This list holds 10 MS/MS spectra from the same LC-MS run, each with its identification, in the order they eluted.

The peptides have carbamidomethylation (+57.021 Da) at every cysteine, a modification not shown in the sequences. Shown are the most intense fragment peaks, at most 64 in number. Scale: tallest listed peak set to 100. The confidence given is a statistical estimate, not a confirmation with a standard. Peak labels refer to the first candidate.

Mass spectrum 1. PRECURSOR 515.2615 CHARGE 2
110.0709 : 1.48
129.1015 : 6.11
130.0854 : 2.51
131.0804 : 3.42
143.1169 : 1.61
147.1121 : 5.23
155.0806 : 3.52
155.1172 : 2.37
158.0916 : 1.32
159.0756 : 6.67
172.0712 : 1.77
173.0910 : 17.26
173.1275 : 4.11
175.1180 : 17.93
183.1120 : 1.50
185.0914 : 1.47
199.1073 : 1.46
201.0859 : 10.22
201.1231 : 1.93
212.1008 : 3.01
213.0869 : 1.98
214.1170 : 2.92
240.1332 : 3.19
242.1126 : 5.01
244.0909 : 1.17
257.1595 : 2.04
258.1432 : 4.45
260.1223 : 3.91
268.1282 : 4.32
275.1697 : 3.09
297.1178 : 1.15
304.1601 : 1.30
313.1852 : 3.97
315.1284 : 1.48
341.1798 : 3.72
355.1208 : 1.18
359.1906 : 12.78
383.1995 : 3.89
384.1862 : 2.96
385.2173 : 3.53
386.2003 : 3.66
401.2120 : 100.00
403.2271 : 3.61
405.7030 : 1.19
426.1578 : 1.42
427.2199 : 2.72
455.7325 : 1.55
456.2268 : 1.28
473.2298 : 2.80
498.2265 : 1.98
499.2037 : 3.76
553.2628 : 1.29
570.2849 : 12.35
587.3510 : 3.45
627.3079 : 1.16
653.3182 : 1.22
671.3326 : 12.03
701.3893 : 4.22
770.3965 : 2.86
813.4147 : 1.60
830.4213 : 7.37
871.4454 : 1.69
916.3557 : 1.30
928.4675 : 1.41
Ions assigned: 147.1121 y1 | 473.2298 y4 | 570.2849 y5 | 770.3965 y7 | 871.4454 y8 | 928.4675 y9 | 159.0756 b2 | 260.1223 b3 | 359.1906 b4 | 671.3326 b7 | 129.1015 y1-H2O | 130.0854 y1-NH3 | 553.2628 y5-NH3 | 427.2199 y8-H2O++ | 455.7325 y9-H2O++ | 456.2268 y9-NH3++ | 242.1126 b3-H2O | 341.1798 b4-H2O | 653.3182 b7-H2O | 131.0804 a2 | 240.1332 int GTV-H2O | 258.1432 int GTV
First choice: TGTVTPNPDK
Reliability: 99%
Calculated monoisotopic mass: 1028.5138 Da
Explained intensity: 29%
Cleavages seen: 8 of 9
Observed mass: 1028.508 Da

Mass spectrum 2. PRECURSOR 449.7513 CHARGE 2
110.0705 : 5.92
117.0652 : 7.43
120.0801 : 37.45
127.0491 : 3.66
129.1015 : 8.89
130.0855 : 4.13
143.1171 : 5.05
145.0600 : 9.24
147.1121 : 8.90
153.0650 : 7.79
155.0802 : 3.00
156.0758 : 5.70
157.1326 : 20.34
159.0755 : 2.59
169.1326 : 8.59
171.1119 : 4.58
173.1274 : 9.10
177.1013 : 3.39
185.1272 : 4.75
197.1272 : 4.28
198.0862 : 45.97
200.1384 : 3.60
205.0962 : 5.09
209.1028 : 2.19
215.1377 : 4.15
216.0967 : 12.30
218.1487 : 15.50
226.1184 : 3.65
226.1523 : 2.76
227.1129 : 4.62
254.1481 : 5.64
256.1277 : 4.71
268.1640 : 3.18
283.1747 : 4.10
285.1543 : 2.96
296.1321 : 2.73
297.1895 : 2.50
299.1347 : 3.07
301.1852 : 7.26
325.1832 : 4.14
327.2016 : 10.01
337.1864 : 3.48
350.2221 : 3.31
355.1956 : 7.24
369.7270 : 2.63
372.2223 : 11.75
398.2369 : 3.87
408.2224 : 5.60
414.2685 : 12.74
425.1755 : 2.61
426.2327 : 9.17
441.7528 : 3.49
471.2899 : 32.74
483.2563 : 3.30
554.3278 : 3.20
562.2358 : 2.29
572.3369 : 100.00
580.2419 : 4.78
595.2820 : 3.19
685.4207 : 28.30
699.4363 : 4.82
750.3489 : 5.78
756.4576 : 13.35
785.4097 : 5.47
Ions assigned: 147.1121 y1 | 372.2223 y3 | 785.4097 y7 | 171.1119 b2 | 285.1543 b3 | 398.2369 b4 | 129.1015 y1-H2O | 130.0855 y1-NH3 | 355.1956 y3-NH3 | 483.2563 y4-H2O | 143.1171 a2
First choice: LGNIEPQK
Reliability: 90%
Calculated monoisotopic mass: 897.4920 Da
Explained intensity: 11%
Cleavages seen: 6 of 7
Observed mass: 897.488 Da

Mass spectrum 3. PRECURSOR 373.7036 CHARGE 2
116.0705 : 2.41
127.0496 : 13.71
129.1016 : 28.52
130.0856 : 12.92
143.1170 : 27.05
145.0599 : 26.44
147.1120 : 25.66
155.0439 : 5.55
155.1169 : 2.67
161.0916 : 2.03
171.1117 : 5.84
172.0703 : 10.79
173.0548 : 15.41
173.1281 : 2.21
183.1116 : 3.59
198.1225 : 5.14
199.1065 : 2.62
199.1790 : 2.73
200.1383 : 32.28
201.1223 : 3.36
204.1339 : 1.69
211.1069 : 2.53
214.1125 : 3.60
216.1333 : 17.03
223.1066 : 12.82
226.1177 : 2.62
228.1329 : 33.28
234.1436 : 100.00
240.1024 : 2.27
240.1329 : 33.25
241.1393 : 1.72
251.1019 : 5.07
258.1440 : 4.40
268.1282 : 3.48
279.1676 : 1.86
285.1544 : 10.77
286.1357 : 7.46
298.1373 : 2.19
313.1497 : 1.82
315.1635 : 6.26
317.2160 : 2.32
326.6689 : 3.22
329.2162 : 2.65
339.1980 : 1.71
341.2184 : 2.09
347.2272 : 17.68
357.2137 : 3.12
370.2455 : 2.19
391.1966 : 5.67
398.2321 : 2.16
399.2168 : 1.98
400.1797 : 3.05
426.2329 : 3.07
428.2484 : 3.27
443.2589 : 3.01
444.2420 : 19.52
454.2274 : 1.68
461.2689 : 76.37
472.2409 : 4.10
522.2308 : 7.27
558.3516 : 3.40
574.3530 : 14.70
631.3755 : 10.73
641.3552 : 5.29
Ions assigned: 147.1120 y1 | 234.1436 y2 | 347.2272 y3 | 461.2689 y4 | 574.3530 y5 | 631.3755 y6 | 173.0548 b2 | 286.1357 b3 | 400.1797 b4 | 129.1016 y1-H2O | 130.0856 y1-NH3 | 216.1333 y2-H2O | 329.2162 y3-H2O | 443.2589 y4-H2O | 444.2420 y4-NH3 | 279.1676 y5-NH3++ | 155.0439 b2-H2O | 268.1282 b3-H2O | 145.0599 a2 | 258.1440 a3 | 143.1170 int GI-CO | 171.1117 int GI | 173.1281 int IS-CO | 183.1116 int IS-H2O | 200.1383 int IN-CO | 201.1223 int IS | 228.1329 int IN | 285.1544 int GIN | 315.1635 int NIS | 341.2184 int INI | 428.2484 int INIS
First choice: DGINISK
Reliability: 99%
Calculated monoisotopic mass: 745.3970 Da
Explained intensity: 77%
Cleavages seen: 6 of 6
Observed mass: 745.393 Da

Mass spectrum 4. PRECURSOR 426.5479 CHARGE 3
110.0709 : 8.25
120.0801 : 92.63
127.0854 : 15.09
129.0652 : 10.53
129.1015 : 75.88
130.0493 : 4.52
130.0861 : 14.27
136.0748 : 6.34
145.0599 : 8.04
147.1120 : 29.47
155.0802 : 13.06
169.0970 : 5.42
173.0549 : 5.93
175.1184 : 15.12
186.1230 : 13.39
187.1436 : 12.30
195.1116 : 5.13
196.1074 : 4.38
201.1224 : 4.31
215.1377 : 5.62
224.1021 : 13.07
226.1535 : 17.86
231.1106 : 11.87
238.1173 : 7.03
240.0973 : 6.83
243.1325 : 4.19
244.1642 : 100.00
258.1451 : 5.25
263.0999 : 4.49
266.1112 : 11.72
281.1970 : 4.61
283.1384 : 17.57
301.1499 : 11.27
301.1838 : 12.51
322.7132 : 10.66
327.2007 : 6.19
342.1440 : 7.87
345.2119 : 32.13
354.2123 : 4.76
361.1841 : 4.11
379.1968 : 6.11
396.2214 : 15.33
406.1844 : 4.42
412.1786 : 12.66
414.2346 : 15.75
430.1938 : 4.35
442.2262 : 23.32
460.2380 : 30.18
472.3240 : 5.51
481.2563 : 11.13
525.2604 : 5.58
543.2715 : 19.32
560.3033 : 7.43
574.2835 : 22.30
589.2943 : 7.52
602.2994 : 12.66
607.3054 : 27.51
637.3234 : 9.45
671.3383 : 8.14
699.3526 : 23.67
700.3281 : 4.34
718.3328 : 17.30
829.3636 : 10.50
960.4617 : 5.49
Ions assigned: 147.1120 y1 | 244.1642 y2 | 345.2119 y3 | 460.2380 y4 | 607.3054 y5 | 173.0549 b2 | 301.1499 b3 | 414.2346 b4 | 543.2715 b5 | 671.3383 b6 | 129.1015 y1-H2O | 130.0861 y1-NH3 | 226.1535 y2-H2O | 327.2007 y3-H2O | 442.2262 y4-H2O | 589.2943 y5-H2O | 718.3328 y6-NH3 | 960.4617 y8-NH3 | 283.1384 b3-H2O | 396.2214 b4-H2O | 525.2604 b5-H2O | 145.0599 a2 | 186.1230 int GK | 215.1377 int IE-CO | 243.1325 int IE | 263.0999 int FD | 120.0801 Imm-F
First choice: DGKIEQFDTPK
Reliability: 99%
Calculated monoisotopic mass: 1276.6299 Da
Explained intensity: 64%
Cleavages seen: 9 of 10
Observed mass: 1276.622 Da

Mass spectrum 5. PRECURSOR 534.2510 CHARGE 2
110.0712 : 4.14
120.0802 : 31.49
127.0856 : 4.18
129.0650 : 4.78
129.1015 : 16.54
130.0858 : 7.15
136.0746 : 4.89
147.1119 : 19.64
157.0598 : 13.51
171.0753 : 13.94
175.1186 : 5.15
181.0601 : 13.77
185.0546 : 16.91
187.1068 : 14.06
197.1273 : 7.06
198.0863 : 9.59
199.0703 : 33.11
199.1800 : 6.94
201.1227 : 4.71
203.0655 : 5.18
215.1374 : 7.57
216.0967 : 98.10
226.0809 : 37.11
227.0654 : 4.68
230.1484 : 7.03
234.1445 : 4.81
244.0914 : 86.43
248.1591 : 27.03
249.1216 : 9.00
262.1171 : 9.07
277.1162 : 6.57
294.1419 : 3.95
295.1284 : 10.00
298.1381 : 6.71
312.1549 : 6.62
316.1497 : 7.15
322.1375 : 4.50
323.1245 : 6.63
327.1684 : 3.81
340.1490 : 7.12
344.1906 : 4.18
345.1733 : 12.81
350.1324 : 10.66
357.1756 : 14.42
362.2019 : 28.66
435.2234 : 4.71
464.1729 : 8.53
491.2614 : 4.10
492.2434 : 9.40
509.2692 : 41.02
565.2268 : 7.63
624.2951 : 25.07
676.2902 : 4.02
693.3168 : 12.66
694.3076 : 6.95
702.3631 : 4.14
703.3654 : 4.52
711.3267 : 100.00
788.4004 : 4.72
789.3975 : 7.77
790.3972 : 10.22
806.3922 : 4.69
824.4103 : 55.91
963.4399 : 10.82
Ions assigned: 147.1119 y1 | 248.1591 y2 | 362.2019 y3 | 509.2692 y4 | 624.2951 y5 | 711.3267 y6 | 824.4103 y7 | 244.0914 b2 | 357.1756 b3 | 129.1015 y1-H2O | 130.0858 y1-NH3 | 230.1484 y2-H2O | 344.1906 y3-H2O | 345.1733 y3-NH3 | 491.2614 y4-H2O | 492.2434 y4-NH3 | 693.3168 y6-H2O | 806.3922 y7-H2O | 226.0809 b2-H2O | 227.0654 b2-NH3 | 340.1490 b3-NH3 | 216.0967 a2 | 185.0546 int SD-H2O | 201.1227 int IS | 203.0655 int SD | 262.1171 int FN | 298.1381 int ISD-H2O | 316.1497 int ISD | 350.1324 int SDF | 464.1729 int SDFN | 120.0802 Imm-F
First choice: NEISDFNTK
Reliability: 99%
Calculated monoisotopic mass: 1066.4931 Da
Explained intensity: 73%
Cleavages seen: 7 of 8
Observed mass: 1066.487 Da

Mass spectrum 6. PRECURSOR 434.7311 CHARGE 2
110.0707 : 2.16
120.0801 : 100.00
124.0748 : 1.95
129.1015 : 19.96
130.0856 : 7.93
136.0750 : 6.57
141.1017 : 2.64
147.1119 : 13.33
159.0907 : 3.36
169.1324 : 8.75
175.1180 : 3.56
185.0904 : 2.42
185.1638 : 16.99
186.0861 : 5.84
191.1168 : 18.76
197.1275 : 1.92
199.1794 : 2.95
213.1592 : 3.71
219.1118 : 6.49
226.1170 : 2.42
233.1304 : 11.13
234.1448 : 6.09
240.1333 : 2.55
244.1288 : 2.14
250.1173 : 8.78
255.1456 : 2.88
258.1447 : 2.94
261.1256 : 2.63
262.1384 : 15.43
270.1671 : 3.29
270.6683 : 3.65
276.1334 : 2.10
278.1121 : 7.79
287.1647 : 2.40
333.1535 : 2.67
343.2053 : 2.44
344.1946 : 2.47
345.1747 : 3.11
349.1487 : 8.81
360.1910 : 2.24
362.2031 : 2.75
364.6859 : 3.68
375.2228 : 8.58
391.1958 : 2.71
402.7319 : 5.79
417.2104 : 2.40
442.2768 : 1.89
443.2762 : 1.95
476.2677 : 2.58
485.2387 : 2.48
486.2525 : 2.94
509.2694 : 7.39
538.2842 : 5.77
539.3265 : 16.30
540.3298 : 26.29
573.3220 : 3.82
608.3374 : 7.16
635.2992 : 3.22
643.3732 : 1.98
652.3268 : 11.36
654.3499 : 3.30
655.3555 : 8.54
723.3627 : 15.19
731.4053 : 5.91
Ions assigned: 147.1119 y1 | 234.1448 y2 | 362.2031 y3 | 509.2694 y4 | 608.3374 y5 | 261.1256 b2 | 360.1910 b3 | 129.1015 y1-H2O | 130.0856 y1-NH3 | 344.1946 y3-H2O | 345.1747 y3-NH3 | 197.1275 b2-CH4SO | 233.1304 a2 | 402.7319 precursor-CH4SO++ | 120.0801 Imm-F
First choice: M[+15.9949]LVFQSK
Reliability: 99%
Calculated monoisotopic mass: 867.4524 Da
Explained intensity: 40%
Cleavages seen: 5 of 6
Observed mass: 867.448 Da
Looks chimeric with: FANYIDK [z=2] - 219.1118 b2 | 262.1384 y2 | 333.1535 b3 | 375.2228 y3 | 538.2842 y4 | 652.3268 y5 | 723.3627 y6

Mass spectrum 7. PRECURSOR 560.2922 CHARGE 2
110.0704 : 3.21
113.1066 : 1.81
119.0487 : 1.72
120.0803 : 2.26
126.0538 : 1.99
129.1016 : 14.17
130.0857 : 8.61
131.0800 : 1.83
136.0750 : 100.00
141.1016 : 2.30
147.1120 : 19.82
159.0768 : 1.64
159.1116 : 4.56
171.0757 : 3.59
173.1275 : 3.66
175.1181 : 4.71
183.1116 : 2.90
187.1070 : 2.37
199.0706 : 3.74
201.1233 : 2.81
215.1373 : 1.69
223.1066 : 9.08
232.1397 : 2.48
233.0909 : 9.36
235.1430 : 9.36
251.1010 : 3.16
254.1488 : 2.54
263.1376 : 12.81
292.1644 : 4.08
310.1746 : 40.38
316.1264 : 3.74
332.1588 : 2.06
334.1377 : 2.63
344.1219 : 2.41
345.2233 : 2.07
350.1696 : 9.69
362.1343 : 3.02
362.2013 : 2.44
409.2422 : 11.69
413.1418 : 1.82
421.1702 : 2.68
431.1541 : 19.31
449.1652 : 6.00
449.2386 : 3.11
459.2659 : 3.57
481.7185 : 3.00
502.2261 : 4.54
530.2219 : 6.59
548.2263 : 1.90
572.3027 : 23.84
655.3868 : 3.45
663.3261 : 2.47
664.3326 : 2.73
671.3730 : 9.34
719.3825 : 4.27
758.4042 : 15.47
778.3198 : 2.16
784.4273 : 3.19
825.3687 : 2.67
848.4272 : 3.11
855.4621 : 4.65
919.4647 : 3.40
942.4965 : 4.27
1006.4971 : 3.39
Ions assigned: 175.1181 y1 | 345.2233 y3 | 459.2659 y4 | 719.3825 y6 | 848.4272 y7 | 919.4647 y8 | 1006.4971 y9 | 201.1233 b2 | 655.3868 y6-CH4SO | 784.4273 y7-CH4SO | 855.4621 y8-CH4SO | 942.4965 y9-CH4SO | 183.1116 b2-H2O | 254.1488 b3-H2O | 530.2219 b5-H2O | 173.1275 a2
First choice: LSAEM[+15.9949]LNGIR
Reliability: 90%
Calculated monoisotopic mass: 1118.5754 Da
Explained intensity: 13%
Cleavages seen: 7 of 9
Observed mass: 1118.570 Da

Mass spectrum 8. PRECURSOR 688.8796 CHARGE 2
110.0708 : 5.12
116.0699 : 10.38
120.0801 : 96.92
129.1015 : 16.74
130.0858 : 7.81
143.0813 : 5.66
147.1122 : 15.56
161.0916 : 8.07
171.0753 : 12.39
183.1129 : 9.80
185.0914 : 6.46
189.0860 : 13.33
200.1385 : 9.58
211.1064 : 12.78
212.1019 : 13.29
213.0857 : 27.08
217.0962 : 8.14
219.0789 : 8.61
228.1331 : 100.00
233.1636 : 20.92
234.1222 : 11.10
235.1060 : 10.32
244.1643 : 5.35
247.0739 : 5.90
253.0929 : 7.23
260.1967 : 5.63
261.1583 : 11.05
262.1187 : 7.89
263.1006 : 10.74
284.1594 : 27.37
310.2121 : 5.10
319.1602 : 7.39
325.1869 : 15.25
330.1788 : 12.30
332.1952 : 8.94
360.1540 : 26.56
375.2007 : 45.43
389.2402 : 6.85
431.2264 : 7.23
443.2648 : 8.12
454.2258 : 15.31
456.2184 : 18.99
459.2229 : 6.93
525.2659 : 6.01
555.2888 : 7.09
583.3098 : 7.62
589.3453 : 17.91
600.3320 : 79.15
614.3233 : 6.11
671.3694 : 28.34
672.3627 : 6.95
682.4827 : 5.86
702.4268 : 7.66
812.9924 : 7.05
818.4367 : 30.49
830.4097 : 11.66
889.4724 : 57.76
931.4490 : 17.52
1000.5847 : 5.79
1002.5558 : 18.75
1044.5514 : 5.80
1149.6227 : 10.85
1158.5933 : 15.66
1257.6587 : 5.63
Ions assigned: 147.1122 y1 | 389.2402 y3 | 600.3320 y5 | 671.3694 y6 | 818.4367 y7 | 889.4724 y8 | 1002.5558 y9 | 1149.6227 y10 | 228.1331 b2 | 375.2007 b3 | 129.1015 y1-H2O | 130.0858 y1-NH3 | 583.3098 y5-NH3 | 211.1064 b2-NH3 | 200.1385 a2 | 212.1019 int PN | 233.1636 int FL-CO | 234.1222 int NF-CO | 261.1583 int FL | 262.1187 int NF | 325.1869 int PNL | 332.1952 int FLA | 454.2258 int PNLE | 120.0801 Imm-F
First choice: INFLAFAPNLEK
Reliability: 99%
Calculated monoisotopic mass: 1375.7500 Da
Explained intensity: 61%
Cleavages seen: 8 of 11
Observed mass: 1375.745 Da

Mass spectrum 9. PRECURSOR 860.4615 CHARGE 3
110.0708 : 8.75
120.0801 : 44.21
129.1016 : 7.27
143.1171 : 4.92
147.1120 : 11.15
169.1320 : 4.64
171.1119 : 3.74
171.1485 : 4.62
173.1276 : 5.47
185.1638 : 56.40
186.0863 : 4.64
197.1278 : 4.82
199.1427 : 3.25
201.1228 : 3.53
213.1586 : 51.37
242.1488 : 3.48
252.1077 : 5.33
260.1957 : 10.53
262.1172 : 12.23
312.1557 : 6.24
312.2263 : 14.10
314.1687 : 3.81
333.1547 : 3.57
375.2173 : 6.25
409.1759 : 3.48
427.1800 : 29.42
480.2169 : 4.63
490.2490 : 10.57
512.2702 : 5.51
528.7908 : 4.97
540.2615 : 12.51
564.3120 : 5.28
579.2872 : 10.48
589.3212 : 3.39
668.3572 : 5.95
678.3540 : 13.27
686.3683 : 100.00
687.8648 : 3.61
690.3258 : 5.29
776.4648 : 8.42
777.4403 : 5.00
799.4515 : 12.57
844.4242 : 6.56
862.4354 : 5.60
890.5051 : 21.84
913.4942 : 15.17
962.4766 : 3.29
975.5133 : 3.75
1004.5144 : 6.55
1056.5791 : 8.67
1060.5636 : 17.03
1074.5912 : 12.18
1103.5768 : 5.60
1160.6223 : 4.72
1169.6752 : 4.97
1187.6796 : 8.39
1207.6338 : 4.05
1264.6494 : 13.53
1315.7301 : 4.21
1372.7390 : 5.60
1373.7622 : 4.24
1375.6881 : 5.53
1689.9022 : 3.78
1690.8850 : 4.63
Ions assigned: 147.1120 y1 | 260.1957 y2 | 490.2490 y4 | 589.3212 y5 | 686.3683 y6 | 799.4515 y7 | 913.4942 y8 | 1060.5636 y9 | 1207.6338 y10 | 1264.6494 y11 | 213.1586 b2 | 312.2263 b3 | 776.4648 b7 | 890.5051 b8 | 1074.5912 b10 | 1187.6796 b11 | 1315.7301 b12 | 129.1016 y1-H2O | 668.3572 y6-H2O | 1375.6881 y12-NH3 | 962.4766 y17-NH3++ | 1056.5791 b10-H2O | 528.7908 b10-H2O++ | 185.1638 a2 | 169.1320 int PV-CO | 171.1485 int VV-CO | 173.1276 int SI-CO | 186.0863 int QG | 197.1278 int PV | 199.1427 int VV | 201.1228 int SI | 242.1488 int IQ | 252.1077 int HN | 262.1172 int FN | 312.1557 int PVD | 314.1687 int VVD | 333.1547 int QGF | 427.1800 int PVDD | 480.2169 int DLHN | 540.2615 int PVDDI | 110.0708 Imm-H | 120.0801 Imm-F
First choice: IVVVDLHNPSIQGFFNIPVDDIK
Reliability: 99%
Calculated monoisotopic mass: 2578.3795 Da
Explained intensity: 82%
Cleavages seen: 16 of 22
Observed mass: 2578.363 Da

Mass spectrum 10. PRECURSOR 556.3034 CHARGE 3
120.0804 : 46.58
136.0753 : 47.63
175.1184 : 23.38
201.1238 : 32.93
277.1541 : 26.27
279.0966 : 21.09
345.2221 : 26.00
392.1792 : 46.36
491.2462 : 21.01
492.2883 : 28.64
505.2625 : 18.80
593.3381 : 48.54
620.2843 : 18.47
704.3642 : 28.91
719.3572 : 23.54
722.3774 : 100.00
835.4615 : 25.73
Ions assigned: 175.1184 y1 | 345.2221 y3 | 492.2883 y4 | 593.3381 y5 | 722.3774 y6 | 835.4615 y7 | 392.1792 b3 | 505.2625 b4 | 719.3572 b6 | 704.3642 y6-H2O | 201.1238 a2 | 277.1541 int YL | 279.0966 int DY | 491.2462 int DYLV | 120.0804 Imm-F | 136.0753 Imm-Y
First choice: IDYLVDILETFGIR
Reliability: 98%
Calculated monoisotopic mass: 1665.8978 Da
Explained intensity: 97%
Cleavages seen: 9 of 13
Observed mass: 1665.888 Da

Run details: Digest: trypsin. Spectra were acquired by HCD fragmentation; the instrument was Orbitrap Exploris 480.